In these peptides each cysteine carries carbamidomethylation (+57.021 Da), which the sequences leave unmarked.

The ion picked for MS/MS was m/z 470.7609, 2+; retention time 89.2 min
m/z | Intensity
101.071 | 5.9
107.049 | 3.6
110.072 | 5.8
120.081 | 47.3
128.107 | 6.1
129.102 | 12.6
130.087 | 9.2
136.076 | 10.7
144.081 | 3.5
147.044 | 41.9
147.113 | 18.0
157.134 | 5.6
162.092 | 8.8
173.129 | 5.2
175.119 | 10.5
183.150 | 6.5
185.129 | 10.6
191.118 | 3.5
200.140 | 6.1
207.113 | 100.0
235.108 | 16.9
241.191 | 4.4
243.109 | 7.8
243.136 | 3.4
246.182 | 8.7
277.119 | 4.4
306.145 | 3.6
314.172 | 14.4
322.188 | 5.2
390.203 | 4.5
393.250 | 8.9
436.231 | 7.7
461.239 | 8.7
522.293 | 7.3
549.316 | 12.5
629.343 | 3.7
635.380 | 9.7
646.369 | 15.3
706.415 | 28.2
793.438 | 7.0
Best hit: SFALEFVK
Probability: 0.99
Alternatives: -
Mods: none
Formula: C46H69N9O12
Matched intensity: 64%
Marked peaks:
207.113,a2
120.081,immonium F
706.415,y6
147.113,y1
235.108,b2
314.172,internal ALE
129.102,y1-H2O
185.129,internal AL
635.380,y5
130.087,y1-NH3
393.250,y3
461.239,internal FALE
246.182,y2
522.293,y4
157.134,internal AL-CO
390.203,internal LEF
277.119,internal EF
306.145,b3
243.136,internal LE

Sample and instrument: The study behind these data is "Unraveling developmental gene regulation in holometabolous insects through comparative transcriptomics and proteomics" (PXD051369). The specimen is from Bombyx mori. Conditions of this sample: material: whole animal; time: pupa, day 3 post-pupation; stage: pupa. The proteins had been digested by trypsin. Note that the data were acquired on Orbitrap Exploris 480 with HCD fragmentation.